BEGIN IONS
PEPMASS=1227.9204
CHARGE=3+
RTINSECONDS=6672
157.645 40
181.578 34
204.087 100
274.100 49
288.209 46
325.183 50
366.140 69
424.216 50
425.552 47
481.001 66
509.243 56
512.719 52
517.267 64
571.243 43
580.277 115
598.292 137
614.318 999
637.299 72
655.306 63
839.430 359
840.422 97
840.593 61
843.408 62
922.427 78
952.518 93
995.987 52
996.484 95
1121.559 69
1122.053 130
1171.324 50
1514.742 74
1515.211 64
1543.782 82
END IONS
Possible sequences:
1. TGDAGPVGPP[+15.9949]GP[+15.9949]PGPPGPPGPPSGGFDFSFLPQPP[+15.9949]QEK | 0.10
2. TGDAGPVGP[+15.9949]PGPP[+15.9949]GPPGPPGPPSGGFDFSFLPQPP[+15.9949]QEK | 0.10
3. TGDAGPVGP[+15.9949]PGPPGPP[+15.9949]GPPGPPSGGFDFSFLPQPP[+15.9949]QEK | 0.10
4. other | 0.70
Neutral mass: 3680.739 Da
Fragment assignments, taking the likeliest candidate:
ion	m/z
y4	517.267
y5	614.318
y7	839.430
y8	952.518
y18++	995.987
y21++	1121.559
b3	274.100
b7	598.292
b8	655.306
b11	922.427
b7-H2O	580.277
b8-H2O	637.299
y18++ isotope	996.484
y21++ isotope	1122.053

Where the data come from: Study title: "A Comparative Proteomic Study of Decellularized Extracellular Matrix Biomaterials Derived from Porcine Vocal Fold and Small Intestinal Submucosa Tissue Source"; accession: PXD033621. Taxonomy: Sus scrofa. The sample: material: vocal fold; treatment: decellularized. The digest was prepared with trypsin. Acquired on Orbitrap Fusion.